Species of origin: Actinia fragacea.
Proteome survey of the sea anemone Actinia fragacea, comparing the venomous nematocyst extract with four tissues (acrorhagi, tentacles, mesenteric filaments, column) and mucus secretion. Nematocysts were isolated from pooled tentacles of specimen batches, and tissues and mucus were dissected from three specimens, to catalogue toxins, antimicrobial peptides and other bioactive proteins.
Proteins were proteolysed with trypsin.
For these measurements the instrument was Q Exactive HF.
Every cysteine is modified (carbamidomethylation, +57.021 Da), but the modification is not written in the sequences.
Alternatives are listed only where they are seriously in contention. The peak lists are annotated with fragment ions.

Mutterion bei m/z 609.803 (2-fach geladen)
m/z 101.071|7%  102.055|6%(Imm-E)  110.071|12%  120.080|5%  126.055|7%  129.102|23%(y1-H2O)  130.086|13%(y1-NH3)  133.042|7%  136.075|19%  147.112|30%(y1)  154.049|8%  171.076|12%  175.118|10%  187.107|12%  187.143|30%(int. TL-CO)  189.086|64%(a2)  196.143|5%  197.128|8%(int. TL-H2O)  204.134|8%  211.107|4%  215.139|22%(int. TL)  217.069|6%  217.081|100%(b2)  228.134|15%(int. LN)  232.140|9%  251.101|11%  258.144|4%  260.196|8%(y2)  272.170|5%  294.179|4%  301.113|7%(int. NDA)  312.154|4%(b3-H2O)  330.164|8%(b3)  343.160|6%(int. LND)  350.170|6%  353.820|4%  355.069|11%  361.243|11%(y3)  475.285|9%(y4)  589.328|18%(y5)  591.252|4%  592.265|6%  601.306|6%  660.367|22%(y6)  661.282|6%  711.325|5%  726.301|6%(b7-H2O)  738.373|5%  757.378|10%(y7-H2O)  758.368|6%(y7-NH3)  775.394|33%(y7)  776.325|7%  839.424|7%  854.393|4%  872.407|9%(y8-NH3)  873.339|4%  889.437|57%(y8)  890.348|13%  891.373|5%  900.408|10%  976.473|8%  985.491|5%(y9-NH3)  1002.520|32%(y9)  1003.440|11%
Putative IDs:
* SELNDANNTLK	confident, 99%
Calculated mass: 1217.5888 Da; Intensity explained: 67%; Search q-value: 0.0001; Source protein: GRIP and coiled-coil domain-containing protein 2-like (LOC116301995, A0A6P8IJG5); Protein positions: 1666-1676; Neutral mass: 1217.591 Da